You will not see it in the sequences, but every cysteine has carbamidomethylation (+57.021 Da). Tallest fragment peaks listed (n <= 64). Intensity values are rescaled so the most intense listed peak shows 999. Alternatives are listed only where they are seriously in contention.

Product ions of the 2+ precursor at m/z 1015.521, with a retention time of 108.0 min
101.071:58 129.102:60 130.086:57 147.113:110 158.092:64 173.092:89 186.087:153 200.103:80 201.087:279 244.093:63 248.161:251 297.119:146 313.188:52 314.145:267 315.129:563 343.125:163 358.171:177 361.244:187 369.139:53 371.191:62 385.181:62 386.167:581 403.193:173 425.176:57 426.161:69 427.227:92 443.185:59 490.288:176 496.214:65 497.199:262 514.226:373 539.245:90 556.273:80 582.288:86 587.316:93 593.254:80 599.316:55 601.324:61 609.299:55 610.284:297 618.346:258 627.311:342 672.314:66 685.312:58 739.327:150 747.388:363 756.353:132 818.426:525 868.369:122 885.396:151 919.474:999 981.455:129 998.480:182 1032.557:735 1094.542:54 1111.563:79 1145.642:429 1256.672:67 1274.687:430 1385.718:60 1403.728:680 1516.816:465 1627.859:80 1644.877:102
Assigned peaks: y1 at 147.113; y2 at 248.161; y3 at 361.244; y4 at 490.288; y5 at 618.346; y6 at 747.388; y7 at 818.426; y8 at 919.474; y9 at 1032.557; y10 at 1145.642; y11 at 1274.687; y12 at 1403.728; y13 at 1516.816; y14 at 1644.877; b2 at 201.087; b3 at 315.129; b4 at 386.167; b5 at 514.226; b6 at 627.311; b7 at 756.353; b8 at 885.396; b9 at 998.480; b10 at 1111.563; y1-H2O at 129.102; y1-NH3 at 130.086; y5-NH3 at 601.324; y11-H2O at 1256.672; y12-H2O at 1385.718; b3-H2O at 297.119; b4-NH3 at 369.139; b5-H2O at 496.214; b5-NH3 at 497.199; b6-H2O at 609.299; b6-NH3 at 610.284; b7-NH3 at 739.327; b8-NH3 at 868.369; b9-NH3 at 981.455; b10-NH3 at 1094.542; a2 at 173.092; a4 at 358.171; a6 at 599.316; int NA-CO at 158.092; int NA at 186.087; int AQ at 200.103; int EN at 244.093; int AQL at 313.188; int NAQ at 314.145; int QLE at 371.191; int NAQL at 427.227; Imm-Q at 101.071
Proposed peptide: AENAQLEELLTAEQELTK
P(correct): 0.99
Other possibilities: none
PTMs: none
Formula: C86H144N22O34
Matched intensity: 90%
Backbone bonds with an ion: 16 of 17
Order not shown by the fragments: A1-E2

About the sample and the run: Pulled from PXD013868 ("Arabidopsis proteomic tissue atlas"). Source species: Arabidopsis thaliana. Sample conditions: strain: Columbia-0; genotype: wild type. The digestion used trypsin. Instrument used: Q Exactive HF. Fragmentation used: HCD.